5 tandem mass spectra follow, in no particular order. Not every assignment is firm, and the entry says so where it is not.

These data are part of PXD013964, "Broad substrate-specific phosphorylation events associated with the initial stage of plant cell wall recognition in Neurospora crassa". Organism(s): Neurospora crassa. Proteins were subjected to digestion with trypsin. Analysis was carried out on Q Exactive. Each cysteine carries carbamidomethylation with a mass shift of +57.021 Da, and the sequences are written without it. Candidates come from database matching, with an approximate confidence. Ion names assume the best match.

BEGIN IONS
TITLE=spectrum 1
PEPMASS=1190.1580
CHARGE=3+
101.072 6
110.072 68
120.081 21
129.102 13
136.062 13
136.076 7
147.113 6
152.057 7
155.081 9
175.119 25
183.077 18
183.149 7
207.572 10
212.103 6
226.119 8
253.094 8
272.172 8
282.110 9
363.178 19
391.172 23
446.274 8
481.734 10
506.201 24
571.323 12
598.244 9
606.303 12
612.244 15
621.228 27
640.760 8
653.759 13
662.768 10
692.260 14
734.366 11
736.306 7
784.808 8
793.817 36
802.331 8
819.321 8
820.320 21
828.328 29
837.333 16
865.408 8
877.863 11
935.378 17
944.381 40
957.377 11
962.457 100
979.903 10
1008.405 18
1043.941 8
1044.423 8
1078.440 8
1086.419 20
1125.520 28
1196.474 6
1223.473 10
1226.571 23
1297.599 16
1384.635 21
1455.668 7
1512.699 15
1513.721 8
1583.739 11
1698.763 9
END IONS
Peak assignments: 101.072 immonium Q; 110.072 immonium H; 120.081 immonium F; 136.076 immonium Y; 175.119 y1; 183.077 b2-H3PO4; 253.094 internal HD; 391.172 b4-H3PO4; 446.274 y4; 481.734 y8++; 506.201 b5-H3PO4; 606.303 y5; 612.244 b11-H3PO4++; 621.228 b6-H3PO4; 662.768 b12-H3PO4++; 692.260 b7-H3PO4; 734.366 y6; 736.306 b13-H3PO4++; 793.817 b14-H3PO4++; 820.320 b8-H3PO4; 837.333 b15-H3PO4++; 865.408 y7; 944.381 b17-H3PO4++; 957.377 b9-H3PO4; 962.457 y8; 979.903 b18-H3PO4++; 1008.405 b19-H3PO4++; 1043.941 b20-H3PO4++; 1086.419 b10-H3PO4; 1125.520 y9; 1223.473 b11-H3PO4; 1226.571 y10; 1297.599 y11; 1384.635 y12; 1455.668 y13; 1512.699 y14; 1583.739 y15; 1698.763 y16
Potential peptides:
* [Acetyl]-S[Phospho]AAHDDAQHEHTFDSVDAGASATYPMQCSALR: 0.99
Modifications: acetylation on the N-terminus and phosphorylation on S1 | Theoretical neutral mass: 3567.4457 Da | Protein: Eukaryotic translation initiation factor 5A (tif-51, P38672) | Protein positions: 2-33

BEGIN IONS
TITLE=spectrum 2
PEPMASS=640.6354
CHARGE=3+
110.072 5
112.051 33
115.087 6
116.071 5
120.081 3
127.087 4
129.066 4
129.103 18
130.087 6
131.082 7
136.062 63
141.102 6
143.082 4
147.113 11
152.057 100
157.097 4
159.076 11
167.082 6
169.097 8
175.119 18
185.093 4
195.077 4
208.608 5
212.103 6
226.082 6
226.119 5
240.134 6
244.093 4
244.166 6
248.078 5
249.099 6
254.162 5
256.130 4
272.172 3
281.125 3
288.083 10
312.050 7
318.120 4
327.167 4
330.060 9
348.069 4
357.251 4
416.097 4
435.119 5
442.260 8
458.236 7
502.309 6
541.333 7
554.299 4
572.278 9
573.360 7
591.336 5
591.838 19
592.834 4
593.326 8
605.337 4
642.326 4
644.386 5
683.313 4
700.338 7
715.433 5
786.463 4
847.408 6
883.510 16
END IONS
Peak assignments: 131.082 a2; 159.076 b2; 175.119 y1; 442.260 y10++; 502.309 y5; 605.337 y14++; 644.386 y7; 715.433 y8; 786.463 y9; 883.510 y10
Potential peptides:
* SASSS[Phospho]PNPSAAPAAAAAAGKR: 0.60
* SASS[Phospho]SPNPSAAPAAAAAAGKR: 0.20
* SAS[Phospho]SSPNPSAAPAAAAAAGKR: 0.10
Protein: Vacuolar protein sorting-associated protein 51 homolog (NCU06084, Q7S488) | Protein positions: 44-64

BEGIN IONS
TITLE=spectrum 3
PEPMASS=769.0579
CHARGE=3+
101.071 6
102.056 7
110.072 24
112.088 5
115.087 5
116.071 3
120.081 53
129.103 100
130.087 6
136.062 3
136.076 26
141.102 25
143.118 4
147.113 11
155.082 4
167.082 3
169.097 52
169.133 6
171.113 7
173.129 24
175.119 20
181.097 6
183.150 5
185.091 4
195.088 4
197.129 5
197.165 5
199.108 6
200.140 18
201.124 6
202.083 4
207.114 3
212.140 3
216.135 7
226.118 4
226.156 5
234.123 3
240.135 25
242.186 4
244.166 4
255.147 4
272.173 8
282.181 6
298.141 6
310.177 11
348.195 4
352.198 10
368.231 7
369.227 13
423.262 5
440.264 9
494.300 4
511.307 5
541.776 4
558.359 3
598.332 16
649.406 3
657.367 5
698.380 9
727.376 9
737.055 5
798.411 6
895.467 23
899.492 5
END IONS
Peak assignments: 102.056 immonium E; 129.103 y1-H2O; 130.087 y1-NH3; 136.076 immonium Y; 147.113 y1; 242.186 b2; 310.177 y2; 423.262 y3; 494.300 y4; 541.776 b10-H3PO4++; 558.359 b5; 657.367 y5; 899.492 y7
Potential peptides:
* KLTSKPS[Phospho]NEDLLEIYALYK: 0.70
* KLTS[Phospho]KPSNEDLLEIYALYK: 0.15
* KLT[Phospho]SKPSNEDLLEIYALYK: 0.05
Protein: ACB domain-containing protein (NCU06346, Q7S9W0) | Protein positions: 14-32

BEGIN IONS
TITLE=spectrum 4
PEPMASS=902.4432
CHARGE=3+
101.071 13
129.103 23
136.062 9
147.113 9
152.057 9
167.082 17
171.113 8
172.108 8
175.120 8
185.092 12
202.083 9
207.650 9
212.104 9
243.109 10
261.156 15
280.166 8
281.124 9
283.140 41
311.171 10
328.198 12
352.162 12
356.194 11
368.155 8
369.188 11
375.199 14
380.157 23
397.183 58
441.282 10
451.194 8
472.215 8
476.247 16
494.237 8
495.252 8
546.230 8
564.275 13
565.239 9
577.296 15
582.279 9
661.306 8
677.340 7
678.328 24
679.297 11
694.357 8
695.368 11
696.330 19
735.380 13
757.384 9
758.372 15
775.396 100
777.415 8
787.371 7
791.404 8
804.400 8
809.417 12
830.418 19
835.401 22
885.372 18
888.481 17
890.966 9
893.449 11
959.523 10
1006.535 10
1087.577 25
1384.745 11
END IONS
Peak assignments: 101.071 immonium Q; 129.103 y1-H2O; 147.113 y1; 202.083 b2; 261.156 y2; 283.140 internal PGQ; 375.199 y3; 397.183 internal PGQN; 476.247 y4; 494.237 internal PGQNP; 577.296 y5; 757.384 y7-H2O; 758.372 y7-NH3; 775.396 y7; 888.481 y8; 890.966 y18++; 959.523 y9; 1087.577 y11; 1384.745 y14
Potential peptides:
* NSS[Phospho]QTTLIPGQNPSLGAALPTTTNNK: 0.30
* NSSQTT[Phospho]LIPGQNPSLGAALPTTTNNK: 0.30
* NSSQT[Phospho]TLIPGQNPSLGAALPTTTNNK: 0.25
Protein: Autophagy-related protein 29 (NCU02024, Q7SF40) | Protein positions: 171-196

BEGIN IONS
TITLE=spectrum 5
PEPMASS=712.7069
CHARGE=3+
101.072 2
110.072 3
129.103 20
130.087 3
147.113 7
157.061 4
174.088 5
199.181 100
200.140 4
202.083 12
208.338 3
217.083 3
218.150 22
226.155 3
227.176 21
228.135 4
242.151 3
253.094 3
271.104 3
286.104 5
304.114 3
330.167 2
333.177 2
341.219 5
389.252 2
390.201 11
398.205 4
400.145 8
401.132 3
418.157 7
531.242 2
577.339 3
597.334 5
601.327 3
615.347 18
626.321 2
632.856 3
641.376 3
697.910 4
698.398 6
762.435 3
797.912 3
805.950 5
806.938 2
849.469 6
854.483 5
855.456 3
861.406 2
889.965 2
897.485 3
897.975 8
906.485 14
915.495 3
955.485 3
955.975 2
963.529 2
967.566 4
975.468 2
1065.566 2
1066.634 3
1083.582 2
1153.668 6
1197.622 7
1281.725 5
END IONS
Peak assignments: 101.072 immonium Q; 129.103 y1-H2O; 130.087 y1-NH3; 147.113 y1; 174.088 internal NS-CO; 199.181 a2; 200.140 y2-H2O; 202.083 internal NS; 217.083 internal SE; 218.150 y2; 226.155 internal PK; 227.176 b2; 228.135 internal IN; 242.151 internal IQ; 286.104 internal SSE-H2O; 304.114 internal SSE; 330.167 internal SEI; 333.177 y3; 341.219 b3; 390.201 y4; 398.205 internal PKGD; 418.157 internal NSSE; 577.339 y11-H3PO4++; 597.334 y6-H2O; 615.347 y6; 697.910 y13-H3PO4++; 762.435 y14-H3PO4++; 805.950 y15-H3PO4++; 849.469 y16-H3PO4++; 854.483 y8-H3PO4; 906.485 y17-H3PO4++; 967.566 y9-H3PO4; 1066.634 y10-H3PO4; 1153.668 y11-H3PO4; 1281.725 y12-H3PO4
Potential peptides:
* LINSSEIQSVLRT[Phospho]PKGDAK: 0.98
Modifications: phosphorylation on T13 | Theoretical neutral mass: 2135.0987 Da | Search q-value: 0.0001 | Protein: 60S ribosomal protein L4-A (NCU03757, Q1K7B7) | Protein positions: 288-306